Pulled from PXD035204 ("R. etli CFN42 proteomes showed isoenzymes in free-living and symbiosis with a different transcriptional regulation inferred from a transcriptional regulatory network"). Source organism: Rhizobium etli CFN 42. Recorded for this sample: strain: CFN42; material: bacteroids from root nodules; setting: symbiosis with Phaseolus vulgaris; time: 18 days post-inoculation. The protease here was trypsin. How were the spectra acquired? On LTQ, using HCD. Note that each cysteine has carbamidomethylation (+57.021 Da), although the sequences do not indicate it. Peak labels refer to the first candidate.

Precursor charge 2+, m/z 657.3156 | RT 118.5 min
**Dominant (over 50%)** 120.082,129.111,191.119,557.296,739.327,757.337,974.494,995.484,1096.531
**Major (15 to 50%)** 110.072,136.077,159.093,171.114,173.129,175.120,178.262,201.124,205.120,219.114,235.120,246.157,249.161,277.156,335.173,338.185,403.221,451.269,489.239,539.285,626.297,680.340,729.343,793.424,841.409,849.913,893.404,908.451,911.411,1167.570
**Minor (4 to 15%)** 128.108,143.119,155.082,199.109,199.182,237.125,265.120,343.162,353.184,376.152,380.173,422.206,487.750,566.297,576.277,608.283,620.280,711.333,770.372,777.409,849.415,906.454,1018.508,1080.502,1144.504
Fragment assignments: 205.120 is y2+ +SV; 403.221 is y4+ +PT; 557.296 is y6+ +PG; 235.120 is b2+ +HP; 626.297 is b5+ +YDL; 757.337 is b6+ +M; 911.411 is b8+ +PG; 539.285 is y6-H2O+; 380.173 is b3-H2O+; 608.283 is b5-H2O+; 739.327 is b6-H2O+; 893.404 is b8-H2O+; 729.343 is a6+; 343.162 is internal-GPTS; 353.184 is internal-PGPT; 376.152 is internal-PYD; 489.239 is internal-PYDL; 620.280 is internal-PYDLM; 110.072 is immonium H; 136.077 is immonium Y
Peptide: HPYDLMPGPTSV 90%
Modifications: none
Formula: C59H88N14O18S
Monoisotopic mass: 1312.6122 Da
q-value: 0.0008
Taxon: Rhizobium etli
Order not shown by the fragments: H1-P2, Y3-L5, P7-G8, P9-T10, S11-V12
Probable co-eluting peptide: FATSDLNDLYR/2 at m/z 657.82, with 175.120 is y1+; 219.114 is b2+; 338.185 is y2+; 451.269 is y3+; 566.297 is y4+; 680.340 is y5+; 793.424 is y6+; 908.451 is y7+; 995.484 is y8+; 1096.531 is y9+; 1167.570 is y10+